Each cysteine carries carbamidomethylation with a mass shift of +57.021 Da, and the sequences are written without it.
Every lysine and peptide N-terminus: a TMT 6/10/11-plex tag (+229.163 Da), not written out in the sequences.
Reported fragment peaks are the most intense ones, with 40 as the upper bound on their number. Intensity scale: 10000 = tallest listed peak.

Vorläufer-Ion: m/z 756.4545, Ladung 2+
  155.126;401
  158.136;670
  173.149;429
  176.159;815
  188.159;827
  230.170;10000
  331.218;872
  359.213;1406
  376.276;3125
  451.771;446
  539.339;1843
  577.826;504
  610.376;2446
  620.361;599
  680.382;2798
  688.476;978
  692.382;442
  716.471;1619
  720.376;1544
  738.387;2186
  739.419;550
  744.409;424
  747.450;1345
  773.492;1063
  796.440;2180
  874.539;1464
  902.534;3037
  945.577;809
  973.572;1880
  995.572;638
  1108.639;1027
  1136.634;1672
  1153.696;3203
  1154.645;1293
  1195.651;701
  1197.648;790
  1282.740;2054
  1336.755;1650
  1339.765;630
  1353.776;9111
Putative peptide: EKGEAYK 99%
Chemical formula: C60[13C]12H117N12[15N]3O19
Mass error: -1.3 ppm
Cleavages seen: 6 of 6
Stretches of unproven order: none
Peak labels:
  155.126;401 ?
  158.136;670 ?
  173.149;429 ?
  176.159;815 ?
  188.159;827 ?
  230.170;10000 intact tag
  331.218;872 a1
  359.213;1406 b1
  376.276;3125 y1
  451.771;446 b4++
  539.339;1843 y2
  577.826;504 ?
  610.376;2446 y3
  620.361;599 ?
  680.382;2798 ?
  688.476;978 a2
  692.382;442 ?
  716.471;1619 b2
  720.376;1544 ?
  738.387;2186 ?
  739.419;550 y4
  744.409;424 ?
  747.450;1345 p-H2O++
  773.492;1063 b3
  796.440;2180 y5
  874.539;1464 a4
  902.534;3037 b4
  945.577;809 a5
  973.572;1880 b5
  995.572;638 ?
  1108.639;1027 a6
  1136.634;1672 b6
  1153.696;3203 y6
  1154.645;1293 ?
  1195.651;701 ?
  1197.648;790 ?
  1282.740;2054 ?
  1336.755;1650 ?
  1339.765;630 ?
  1353.776;9111 ?

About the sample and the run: Proteins were digested with trypsin. Instrument | Orbitrap Fusion Lumos.